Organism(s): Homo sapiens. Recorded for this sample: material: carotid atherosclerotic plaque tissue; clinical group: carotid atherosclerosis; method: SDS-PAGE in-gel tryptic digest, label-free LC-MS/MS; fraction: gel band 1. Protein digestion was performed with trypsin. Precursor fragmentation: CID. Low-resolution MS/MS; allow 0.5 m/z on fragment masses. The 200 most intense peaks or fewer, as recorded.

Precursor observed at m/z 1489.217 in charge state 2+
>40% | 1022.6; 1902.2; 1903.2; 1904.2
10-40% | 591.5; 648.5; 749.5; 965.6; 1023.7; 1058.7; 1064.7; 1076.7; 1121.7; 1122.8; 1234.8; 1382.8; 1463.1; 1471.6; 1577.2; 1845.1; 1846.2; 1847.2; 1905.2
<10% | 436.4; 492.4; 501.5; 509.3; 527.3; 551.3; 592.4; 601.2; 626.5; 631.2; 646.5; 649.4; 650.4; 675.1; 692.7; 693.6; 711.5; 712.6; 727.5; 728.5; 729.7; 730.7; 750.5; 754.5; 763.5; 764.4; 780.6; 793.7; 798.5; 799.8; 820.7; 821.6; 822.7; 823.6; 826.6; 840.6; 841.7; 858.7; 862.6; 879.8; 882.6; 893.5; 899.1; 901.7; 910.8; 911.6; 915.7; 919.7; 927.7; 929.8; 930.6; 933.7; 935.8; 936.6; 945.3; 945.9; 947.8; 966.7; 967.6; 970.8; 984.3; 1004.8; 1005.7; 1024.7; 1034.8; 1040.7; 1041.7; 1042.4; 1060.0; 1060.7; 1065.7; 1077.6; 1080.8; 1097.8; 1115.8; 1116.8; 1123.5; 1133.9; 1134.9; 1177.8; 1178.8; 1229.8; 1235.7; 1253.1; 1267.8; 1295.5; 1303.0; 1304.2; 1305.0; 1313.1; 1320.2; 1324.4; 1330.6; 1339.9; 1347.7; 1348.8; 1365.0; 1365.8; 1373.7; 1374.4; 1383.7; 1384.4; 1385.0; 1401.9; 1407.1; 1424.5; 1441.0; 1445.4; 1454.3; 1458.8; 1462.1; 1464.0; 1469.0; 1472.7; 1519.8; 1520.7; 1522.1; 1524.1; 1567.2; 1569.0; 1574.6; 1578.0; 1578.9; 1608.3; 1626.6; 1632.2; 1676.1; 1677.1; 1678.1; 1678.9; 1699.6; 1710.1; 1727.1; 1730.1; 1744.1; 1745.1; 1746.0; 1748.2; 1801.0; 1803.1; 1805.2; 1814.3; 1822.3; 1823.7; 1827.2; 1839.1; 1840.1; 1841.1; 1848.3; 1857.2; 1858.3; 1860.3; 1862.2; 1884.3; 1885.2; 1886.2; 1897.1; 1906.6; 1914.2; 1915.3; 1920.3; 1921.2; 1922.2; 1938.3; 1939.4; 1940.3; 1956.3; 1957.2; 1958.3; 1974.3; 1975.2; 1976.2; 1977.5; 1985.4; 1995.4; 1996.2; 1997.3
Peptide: TISATATTEAEPEVDNLLVSDATPD[Carbamidomethyl]GFR
Confidence: very low
Alternative assignments: TISATATTEAEPEVDNLLVSD[Carbamidomethyl]ATPDGFR - very low
Localization is not certain.
Measured neutral mass: 2976.419 Da
Peak labels for the leading candidate: y4+ 551.3 | b7+ 646.5 | y5+ 648.5 | y5+ isotope 649.4 | y6+ 749.5 | y6+ isotope 750.5 | y7+ 820.7 | y7+ isotope 821.6 | b9-H2O+ 858.7 | y9+ 1022.6 | y9+ isotope 1023.7 | b11-H2O+ 1058.7 | b11+ 1076.7 | b11+ isotope 1077.6 | y10+ 1121.7 | y10+ isotope 1122.8 | y11+ 1234.8 | y11+ isotope 1235.7 | b14+ 1401.9 | b17+ 1744.1 | b17+ isotope 1745.1 | b18-H2O+ 1839.1 | b18+ 1857.2 | b18+ isotope 1858.3 | y17+ 1902.2 | y17+ isotope 1903.2